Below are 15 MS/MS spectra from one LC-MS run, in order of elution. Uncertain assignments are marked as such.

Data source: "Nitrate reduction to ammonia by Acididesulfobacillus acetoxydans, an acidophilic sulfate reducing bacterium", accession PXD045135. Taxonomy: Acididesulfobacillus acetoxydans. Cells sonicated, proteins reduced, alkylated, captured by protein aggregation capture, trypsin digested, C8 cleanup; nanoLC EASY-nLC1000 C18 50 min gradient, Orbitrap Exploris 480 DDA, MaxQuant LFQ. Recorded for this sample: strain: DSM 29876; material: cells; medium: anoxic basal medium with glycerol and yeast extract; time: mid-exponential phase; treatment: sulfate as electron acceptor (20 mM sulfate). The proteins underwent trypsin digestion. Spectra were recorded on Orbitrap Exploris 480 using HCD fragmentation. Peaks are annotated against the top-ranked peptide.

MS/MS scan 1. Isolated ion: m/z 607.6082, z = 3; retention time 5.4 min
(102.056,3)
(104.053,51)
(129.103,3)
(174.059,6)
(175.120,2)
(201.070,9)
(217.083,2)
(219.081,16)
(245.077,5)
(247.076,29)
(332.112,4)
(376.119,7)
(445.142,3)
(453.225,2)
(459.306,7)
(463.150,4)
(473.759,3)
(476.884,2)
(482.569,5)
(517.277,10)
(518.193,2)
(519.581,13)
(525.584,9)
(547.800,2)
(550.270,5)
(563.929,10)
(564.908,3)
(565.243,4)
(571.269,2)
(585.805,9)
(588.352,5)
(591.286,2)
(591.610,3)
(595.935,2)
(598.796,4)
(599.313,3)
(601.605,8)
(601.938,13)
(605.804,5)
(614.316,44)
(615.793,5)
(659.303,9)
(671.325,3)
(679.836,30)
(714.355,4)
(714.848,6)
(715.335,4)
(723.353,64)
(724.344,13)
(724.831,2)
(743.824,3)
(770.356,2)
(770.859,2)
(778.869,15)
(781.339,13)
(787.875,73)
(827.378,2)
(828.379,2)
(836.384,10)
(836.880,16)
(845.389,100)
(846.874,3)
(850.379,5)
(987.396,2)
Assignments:
y15++: 845.389
y14++: 787.875
y13++: 723.353
immonium M: 104.053
y11++: 614.316
y12++: 679.836
b2: 247.076
y15-NH3++: 836.880
a2: 219.081
y14-H2O++: 778.869
parent-NH3+++: 601.938
y15+++: 563.929
y9++: 517.277
y15-H2O++: 836.384
y10++: 585.805
y14+++: 525.584
parent-H2O+++: 601.605
b3: 376.119
y4: 459.306
y13+++: 482.569
int DE: 245.077
y11-NH3++: 605.804
y5: 588.352
b4: 463.150
y13-H2O++: 714.355
int DES: 332.112
immonium E: 102.056
y12-NH3++: 671.325
y8++: 473.759
b4-H2O: 445.142
y1-H2O: 129.103
int ES: 217.083
Sequence: MDESMGHSSRDEVRGK (99%)

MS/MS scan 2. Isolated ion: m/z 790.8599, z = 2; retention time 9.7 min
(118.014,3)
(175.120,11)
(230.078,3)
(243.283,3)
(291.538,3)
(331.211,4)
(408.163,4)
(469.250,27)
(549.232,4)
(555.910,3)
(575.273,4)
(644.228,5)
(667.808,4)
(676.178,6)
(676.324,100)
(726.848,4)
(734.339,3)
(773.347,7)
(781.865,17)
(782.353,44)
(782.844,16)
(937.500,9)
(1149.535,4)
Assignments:
y12++: 676.324
parent-NH3++: 782.353
y8++: 469.250
parent-H2O++: 781.865
y1: 175.120
y8: 937.500
b6: 644.228
y10-NH3: 1149.535
y3: 331.211
y10-NH3++: 575.273
y12-NH3++: 667.808
b2: 230.078
Sequence: NDGQNDESSFRGVR (90%)

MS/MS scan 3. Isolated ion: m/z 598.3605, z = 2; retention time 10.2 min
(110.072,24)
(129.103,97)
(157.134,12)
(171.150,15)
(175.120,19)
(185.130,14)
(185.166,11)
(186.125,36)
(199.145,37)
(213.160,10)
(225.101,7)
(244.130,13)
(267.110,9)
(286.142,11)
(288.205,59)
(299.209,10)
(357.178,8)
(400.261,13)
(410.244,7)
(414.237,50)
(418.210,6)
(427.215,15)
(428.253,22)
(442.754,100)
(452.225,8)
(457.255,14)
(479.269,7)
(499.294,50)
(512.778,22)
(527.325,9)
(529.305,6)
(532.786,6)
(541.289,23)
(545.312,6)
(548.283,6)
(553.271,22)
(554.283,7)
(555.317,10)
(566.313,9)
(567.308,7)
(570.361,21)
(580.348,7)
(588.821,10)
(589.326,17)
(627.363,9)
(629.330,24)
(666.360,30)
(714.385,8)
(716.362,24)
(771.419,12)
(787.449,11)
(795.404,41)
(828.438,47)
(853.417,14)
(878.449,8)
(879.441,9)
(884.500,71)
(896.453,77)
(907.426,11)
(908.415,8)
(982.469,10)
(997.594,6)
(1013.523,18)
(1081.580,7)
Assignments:
y9++: 442.754
y9: 884.500
y10++: 499.294
b2: 199.145
y1: 175.120
a2: 171.150
y8: 787.449
y10: 997.594
y5: 545.312
Sequence: VVLPGGKTPATR (90%)
Probable co-eluting peptide: VLEHSPEDIR, 2+, precursor 597.81. Ions: b2 213.160, y2 288.205, y5 629.330, y6 716.362, y7 853.417, b8 907.426, y8 982.469

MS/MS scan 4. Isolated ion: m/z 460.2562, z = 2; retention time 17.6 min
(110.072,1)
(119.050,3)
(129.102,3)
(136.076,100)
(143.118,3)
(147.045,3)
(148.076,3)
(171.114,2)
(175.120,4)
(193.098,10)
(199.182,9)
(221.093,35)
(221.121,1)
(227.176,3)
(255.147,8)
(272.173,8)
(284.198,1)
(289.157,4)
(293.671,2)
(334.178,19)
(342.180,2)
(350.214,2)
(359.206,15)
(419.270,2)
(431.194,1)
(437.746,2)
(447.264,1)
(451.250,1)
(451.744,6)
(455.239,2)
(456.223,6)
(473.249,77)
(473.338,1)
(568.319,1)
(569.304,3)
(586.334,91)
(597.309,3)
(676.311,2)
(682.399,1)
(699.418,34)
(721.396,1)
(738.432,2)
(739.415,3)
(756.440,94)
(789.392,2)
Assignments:
immonium Y: 136.076
y7: 756.440
y5: 586.334
y4: 473.249
b2: 221.093
y6: 699.418
b3: 334.178
y3: 359.206
a2: 193.098
int LL-CO: 199.182
y2: 272.173
y2-NH3: 255.147
parent-NH3++: 451.744
y4-NH3: 456.223
y1: 175.120
int GL-CO: 143.118
y5-NH3: 569.304
int LL: 227.176
y7-NH3: 739.415
y3-NH3: 342.180
a4: 419.270
y5++: 293.671
int GL: 171.114
y4-H2O: 455.239
y6++: 350.214
y7-H2O: 738.432
b4: 447.264
int GLL: 284.198
parent-H2O++: 451.250
y5-H2O: 568.319
Sequence: YGLLNSPR (99%)

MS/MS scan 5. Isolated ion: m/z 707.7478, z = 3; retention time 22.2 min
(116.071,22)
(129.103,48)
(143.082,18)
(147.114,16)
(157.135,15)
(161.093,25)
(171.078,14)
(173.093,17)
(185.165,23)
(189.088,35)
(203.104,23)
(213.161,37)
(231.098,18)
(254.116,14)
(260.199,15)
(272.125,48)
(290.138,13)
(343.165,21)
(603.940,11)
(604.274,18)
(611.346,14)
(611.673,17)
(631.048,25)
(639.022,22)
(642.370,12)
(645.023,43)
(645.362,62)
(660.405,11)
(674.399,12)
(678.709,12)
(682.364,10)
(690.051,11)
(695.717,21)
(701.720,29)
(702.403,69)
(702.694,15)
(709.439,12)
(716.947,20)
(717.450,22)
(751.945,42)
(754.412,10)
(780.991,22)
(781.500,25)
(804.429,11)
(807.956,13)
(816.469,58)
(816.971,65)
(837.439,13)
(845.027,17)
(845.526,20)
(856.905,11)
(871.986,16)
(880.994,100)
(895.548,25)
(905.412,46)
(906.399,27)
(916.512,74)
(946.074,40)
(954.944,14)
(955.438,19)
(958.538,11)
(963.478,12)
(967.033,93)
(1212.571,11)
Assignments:
y16++: 946.074
y15++: 895.548
y16+++: 631.048
a2: 203.104
y13++: 780.991
y12++ isotope: 717.450
y14++ isotope: 845.526
y12++: 716.947
b2: 231.098
y14++: 845.027
y6: 709.439
y11++: 660.405
Sequence: TETTQKLNNIRIPPQVLR (90%)

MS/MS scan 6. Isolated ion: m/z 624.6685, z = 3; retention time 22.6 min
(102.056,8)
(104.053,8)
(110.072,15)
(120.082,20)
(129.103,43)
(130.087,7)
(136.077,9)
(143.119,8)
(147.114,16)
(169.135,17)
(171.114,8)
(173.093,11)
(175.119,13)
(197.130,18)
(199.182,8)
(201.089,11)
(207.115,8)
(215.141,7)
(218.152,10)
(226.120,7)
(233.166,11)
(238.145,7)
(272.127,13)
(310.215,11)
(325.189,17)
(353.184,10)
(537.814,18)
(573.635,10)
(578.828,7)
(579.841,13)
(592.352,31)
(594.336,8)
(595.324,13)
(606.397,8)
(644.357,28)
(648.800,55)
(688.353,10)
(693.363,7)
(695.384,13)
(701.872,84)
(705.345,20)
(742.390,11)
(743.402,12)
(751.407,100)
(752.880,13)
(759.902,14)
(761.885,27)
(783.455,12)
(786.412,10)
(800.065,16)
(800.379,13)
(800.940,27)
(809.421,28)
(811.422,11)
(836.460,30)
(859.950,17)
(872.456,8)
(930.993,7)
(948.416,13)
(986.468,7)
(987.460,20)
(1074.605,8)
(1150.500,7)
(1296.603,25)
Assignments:
y13++: 751.407
y12++: 701.872
y15++: 836.460
y11++: 644.357
y14++: 800.940
b3: 272.127
y1: 175.119
y10++: 579.841
a2: 173.093
b2: 201.089
b4-H2O: 353.184
a1: 102.056
y12-NH3++: 693.363
Sequence: EAAVVDESAVEAELKRR (90%)

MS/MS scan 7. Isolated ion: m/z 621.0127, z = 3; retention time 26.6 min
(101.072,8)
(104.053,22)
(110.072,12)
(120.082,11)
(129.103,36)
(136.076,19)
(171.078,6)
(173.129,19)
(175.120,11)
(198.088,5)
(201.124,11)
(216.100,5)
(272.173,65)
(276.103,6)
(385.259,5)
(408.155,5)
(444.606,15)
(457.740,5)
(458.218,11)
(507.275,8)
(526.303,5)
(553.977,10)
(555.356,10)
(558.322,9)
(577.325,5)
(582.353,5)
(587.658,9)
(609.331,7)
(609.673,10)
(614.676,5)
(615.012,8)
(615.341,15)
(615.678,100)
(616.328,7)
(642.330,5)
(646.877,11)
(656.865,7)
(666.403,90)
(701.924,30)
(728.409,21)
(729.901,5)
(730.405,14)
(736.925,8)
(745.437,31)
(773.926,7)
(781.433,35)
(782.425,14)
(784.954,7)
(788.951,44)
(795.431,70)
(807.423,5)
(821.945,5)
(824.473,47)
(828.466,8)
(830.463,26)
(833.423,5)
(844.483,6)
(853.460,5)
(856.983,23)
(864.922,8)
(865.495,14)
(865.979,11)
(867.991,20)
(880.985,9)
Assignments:
b14++: 795.431
y2: 272.173
y15-NH3++: 856.983
immonium M: 104.053
y12-NH3++: 728.409
immonium Y: 136.076
parent-NH3+++: 615.341
y15++: 865.495
y11-NH3++: 646.877
y1: 175.120
y9++: 555.356
y14+++: 558.322
y12++: 736.925
parent-H2O+++: 615.012
y14-NH3++: 828.466
y13-NH3++: 784.954
b3: 276.103
Sequence: MGSIYAERILGLREPR (90%)

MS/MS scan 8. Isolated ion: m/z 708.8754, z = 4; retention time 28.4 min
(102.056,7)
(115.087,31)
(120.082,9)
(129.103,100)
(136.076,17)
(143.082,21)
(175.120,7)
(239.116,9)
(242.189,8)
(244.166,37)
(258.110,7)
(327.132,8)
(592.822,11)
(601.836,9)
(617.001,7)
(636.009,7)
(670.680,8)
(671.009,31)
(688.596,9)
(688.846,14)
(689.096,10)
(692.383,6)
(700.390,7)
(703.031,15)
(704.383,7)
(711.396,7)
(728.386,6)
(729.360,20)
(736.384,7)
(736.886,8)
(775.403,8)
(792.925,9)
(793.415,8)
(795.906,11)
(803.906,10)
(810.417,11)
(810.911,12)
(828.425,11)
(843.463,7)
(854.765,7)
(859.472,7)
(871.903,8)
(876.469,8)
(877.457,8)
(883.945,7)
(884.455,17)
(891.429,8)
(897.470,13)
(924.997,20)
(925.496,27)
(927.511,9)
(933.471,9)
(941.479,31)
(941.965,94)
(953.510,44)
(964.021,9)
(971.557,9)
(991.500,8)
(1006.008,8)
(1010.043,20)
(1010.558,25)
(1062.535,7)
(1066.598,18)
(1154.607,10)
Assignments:
y1-H2O: 129.103
y16++: 953.510
a2: 115.087
y15++ isotope: 925.496
b2: 143.082
y15++: 924.997
y17++: 1010.043
y18++: 1066.598
immonium Y: 136.076
y24+++: 897.470
b23+++: 810.417
immonium F: 120.082
y14++: 876.469
y15+++: 617.001
b3: 258.110
immonium E: 102.056
y16+++: 636.009
y18+++: 711.396
Sequence: AADGGTEVLLGPPYKFDKANIDRWAK (90%)

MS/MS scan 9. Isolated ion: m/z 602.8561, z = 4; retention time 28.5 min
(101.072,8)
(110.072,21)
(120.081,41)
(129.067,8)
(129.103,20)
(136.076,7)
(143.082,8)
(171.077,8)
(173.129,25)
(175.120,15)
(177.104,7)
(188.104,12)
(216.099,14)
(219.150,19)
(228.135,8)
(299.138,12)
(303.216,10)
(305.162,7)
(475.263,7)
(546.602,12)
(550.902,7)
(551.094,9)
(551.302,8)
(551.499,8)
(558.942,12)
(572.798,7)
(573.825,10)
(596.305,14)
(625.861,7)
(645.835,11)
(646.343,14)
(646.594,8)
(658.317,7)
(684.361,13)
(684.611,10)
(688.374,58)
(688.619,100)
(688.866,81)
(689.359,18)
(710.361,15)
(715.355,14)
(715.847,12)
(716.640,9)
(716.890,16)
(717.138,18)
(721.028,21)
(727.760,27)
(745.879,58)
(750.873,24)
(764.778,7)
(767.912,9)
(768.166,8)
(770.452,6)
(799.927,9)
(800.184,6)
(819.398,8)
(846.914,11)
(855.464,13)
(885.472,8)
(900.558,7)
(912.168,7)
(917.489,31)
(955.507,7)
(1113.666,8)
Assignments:
y20+++: 727.760
y1: 175.120
b2: 228.135
immonium Q: 101.072
y7: 900.558
y21+++: 770.452
Sequence: VQGAAAKEDAKLNLVEIKELIR (60%)

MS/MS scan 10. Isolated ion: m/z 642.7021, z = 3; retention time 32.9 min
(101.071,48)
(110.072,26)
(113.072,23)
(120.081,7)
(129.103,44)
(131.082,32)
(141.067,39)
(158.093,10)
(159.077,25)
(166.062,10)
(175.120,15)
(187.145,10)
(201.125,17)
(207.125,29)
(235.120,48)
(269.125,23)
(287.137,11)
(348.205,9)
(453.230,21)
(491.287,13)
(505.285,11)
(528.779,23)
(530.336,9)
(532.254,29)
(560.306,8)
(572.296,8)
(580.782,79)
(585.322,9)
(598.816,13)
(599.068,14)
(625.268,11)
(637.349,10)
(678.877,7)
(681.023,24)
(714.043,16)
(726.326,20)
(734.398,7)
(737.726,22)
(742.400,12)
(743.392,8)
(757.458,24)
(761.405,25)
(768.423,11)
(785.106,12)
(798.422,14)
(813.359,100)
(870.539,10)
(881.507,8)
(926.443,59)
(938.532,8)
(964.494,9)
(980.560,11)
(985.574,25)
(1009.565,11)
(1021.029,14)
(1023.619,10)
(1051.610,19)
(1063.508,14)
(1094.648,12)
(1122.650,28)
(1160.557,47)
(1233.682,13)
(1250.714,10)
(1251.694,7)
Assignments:
y8: 985.574
y6: 757.458
b10++: 528.779
y1: 175.120
b7: 742.400
y2-NH3: 287.137
y7: 870.539
y1-NH3: 158.093
b6-H2O: 637.349
y4: 530.336
b11++: 585.322
Sequence: AAIRNESAKDLLNLLER (90%)
Probable co-eluting peptide: GTQAAVLVDRFHIPHISTGDMFR, 4+, precursor 642.84. Ions: b2 159.077, y3 453.230, y6 726.326, y7 813.359, y8 926.443, y9 1063.508, y10 1160.557

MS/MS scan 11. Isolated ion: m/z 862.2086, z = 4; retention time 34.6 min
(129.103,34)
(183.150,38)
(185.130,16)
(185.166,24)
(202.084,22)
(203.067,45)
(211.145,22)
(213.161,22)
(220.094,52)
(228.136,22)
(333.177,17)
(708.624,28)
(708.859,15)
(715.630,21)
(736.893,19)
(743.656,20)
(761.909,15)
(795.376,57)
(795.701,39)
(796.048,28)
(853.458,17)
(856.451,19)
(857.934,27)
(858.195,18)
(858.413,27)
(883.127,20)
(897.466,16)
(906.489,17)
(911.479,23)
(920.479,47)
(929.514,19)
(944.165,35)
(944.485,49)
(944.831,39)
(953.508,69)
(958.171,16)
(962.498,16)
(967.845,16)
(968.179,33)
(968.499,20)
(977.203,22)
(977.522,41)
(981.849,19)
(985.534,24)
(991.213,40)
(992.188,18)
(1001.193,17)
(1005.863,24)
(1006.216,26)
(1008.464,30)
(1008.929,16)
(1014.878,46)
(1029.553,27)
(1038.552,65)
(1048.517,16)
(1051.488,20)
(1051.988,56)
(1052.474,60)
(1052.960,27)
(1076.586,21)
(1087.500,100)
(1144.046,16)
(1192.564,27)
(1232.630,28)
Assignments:
b28+++: 953.508
b31+++: 1038.552
y2: 220.094
b27+++: 920.479
b30+++: 1014.878
y2-NH3: 203.067
b29+++: 991.213
b12: 1232.630
b19++: 985.534
a2: 185.166
y2-H2O: 202.084
b2: 213.161
y9-NH3: 856.451
y3: 333.177
b10: 1048.517
Sequence: VLDAGYRTGDLAKPGDKVLGTKEMGDAVLAALNS (90%)

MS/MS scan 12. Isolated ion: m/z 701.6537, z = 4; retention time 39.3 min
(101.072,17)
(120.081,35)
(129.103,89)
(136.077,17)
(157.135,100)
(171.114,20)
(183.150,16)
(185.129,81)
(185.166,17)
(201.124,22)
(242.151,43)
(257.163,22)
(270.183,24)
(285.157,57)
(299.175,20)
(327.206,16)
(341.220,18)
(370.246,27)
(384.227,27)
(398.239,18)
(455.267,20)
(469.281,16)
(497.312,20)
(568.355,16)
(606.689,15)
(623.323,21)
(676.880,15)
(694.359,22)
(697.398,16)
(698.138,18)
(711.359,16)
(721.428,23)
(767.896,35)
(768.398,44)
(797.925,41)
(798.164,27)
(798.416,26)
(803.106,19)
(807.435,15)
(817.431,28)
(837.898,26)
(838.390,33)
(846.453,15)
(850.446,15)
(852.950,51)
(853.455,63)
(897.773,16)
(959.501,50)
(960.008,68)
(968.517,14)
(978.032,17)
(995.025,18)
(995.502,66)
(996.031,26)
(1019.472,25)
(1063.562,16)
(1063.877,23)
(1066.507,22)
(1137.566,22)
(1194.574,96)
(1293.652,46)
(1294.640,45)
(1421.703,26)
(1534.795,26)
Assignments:
a2: 129.103
immonium F: 120.081
b3: 270.183
y6: 721.428
b12++: 623.323
b18++: 978.032
immonium Q: 101.072
parent-NH3++++: 697.398
y24++++: 676.880
Sequence: VGLKDVFGESGRPQELLEKFGLTRK (60%)
Probable co-eluting peptide: LAGGVAVIQVGAATETEMKEK, 3+, precursor 701.38. Ions: b2 185.129, b3 242.151, b5 398.239, y9 1066.507, y11 1194.574, y13 1421.703

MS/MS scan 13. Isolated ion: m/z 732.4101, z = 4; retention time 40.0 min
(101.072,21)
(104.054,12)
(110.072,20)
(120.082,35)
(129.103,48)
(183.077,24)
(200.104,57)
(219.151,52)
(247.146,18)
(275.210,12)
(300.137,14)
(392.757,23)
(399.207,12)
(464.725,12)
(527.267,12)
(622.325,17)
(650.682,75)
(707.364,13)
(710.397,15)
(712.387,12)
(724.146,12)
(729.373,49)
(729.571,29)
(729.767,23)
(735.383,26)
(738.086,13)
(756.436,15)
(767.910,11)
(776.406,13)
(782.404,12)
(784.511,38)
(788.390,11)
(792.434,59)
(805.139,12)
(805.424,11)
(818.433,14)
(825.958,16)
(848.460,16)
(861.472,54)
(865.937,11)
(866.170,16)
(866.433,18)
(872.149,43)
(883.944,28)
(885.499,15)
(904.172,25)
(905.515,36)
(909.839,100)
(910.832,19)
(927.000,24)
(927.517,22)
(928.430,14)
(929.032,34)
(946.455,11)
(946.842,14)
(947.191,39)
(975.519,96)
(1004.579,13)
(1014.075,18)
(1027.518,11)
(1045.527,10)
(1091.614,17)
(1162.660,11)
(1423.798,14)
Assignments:
y24+++: 909.839
b2: 200.104
y1-H2O: 129.103
y23+++: 872.149
y16++: 929.032
b2-NH3: 183.077
b25+++: 927.517
immonium Q: 101.072
y18++: 1014.075
y15++: 885.499
b10-NH3++: 527.267
Sequence: AQLSDQEKAVSDLQENLRLLTEKLGK (60%)
Probable co-eluting peptide: VFPMAVQFNASVIGLTMDKK, 3+, precursor 732.73. Ions: b2 247.146, y2 275.210, y5 622.325, y7 792.434, y8 905.515, y10 1091.614, y11 1162.660

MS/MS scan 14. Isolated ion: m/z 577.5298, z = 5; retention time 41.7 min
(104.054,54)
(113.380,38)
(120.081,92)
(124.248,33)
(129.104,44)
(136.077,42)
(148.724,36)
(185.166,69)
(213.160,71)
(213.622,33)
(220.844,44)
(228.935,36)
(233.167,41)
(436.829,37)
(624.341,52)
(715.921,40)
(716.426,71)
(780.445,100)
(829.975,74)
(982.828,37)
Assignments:
y15++: 780.445
immonium F: 120.081
y16++: 829.975
b2: 213.160
a2: 185.166
immonium M: 104.054
y14++: 715.921
Sequence: VLEPLPNAMFLVELANGHKVLAHVSGK (60%)

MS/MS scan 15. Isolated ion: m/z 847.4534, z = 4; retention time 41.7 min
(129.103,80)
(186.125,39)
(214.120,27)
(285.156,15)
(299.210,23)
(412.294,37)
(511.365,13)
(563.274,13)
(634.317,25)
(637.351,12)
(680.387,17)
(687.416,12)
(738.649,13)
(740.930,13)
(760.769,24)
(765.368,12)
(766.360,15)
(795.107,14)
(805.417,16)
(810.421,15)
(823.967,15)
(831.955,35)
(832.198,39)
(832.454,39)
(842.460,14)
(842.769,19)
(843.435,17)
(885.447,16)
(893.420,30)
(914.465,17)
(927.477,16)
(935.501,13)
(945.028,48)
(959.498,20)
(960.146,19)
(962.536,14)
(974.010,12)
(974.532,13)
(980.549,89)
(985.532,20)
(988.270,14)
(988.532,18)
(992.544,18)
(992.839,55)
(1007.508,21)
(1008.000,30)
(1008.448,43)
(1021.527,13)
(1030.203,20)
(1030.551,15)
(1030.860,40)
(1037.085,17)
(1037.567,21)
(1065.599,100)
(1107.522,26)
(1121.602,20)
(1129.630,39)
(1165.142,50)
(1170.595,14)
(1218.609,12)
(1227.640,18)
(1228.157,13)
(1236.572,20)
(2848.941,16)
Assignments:
y9: 1008.448
b4: 412.294
y8: 893.420
y10: 1107.522
y5: 634.317
b21+++: 760.769
b3: 299.210
y18++: 1007.508
y28+++: 1030.203
y26+++: 959.498
y11: 1236.572
y4: 563.274
b5: 511.365
y6: 765.368
b13++: 687.416
Sequence: IGKIVVAYDKTGKPITTHDLEVDGAMAAWMR (90%)